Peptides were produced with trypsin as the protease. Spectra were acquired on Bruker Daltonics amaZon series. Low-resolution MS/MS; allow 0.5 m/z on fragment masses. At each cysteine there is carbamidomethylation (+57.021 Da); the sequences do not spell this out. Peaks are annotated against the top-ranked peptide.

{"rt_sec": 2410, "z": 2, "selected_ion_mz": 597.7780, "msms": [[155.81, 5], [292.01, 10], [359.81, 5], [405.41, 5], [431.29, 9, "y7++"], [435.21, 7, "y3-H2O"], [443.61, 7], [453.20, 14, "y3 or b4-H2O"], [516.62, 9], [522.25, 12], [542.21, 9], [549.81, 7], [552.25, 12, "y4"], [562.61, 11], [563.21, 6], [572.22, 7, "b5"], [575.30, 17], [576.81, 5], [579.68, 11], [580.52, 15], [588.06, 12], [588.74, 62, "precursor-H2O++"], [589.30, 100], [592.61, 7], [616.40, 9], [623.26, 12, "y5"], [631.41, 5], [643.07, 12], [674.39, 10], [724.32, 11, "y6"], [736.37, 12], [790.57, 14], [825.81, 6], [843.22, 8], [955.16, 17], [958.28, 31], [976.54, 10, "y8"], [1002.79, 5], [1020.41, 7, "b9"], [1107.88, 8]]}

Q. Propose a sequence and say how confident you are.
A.
- AFDHTAVYDR (confident, 99%)

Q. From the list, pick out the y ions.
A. y4, y5, y6, y7 and y8.

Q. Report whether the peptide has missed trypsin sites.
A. No.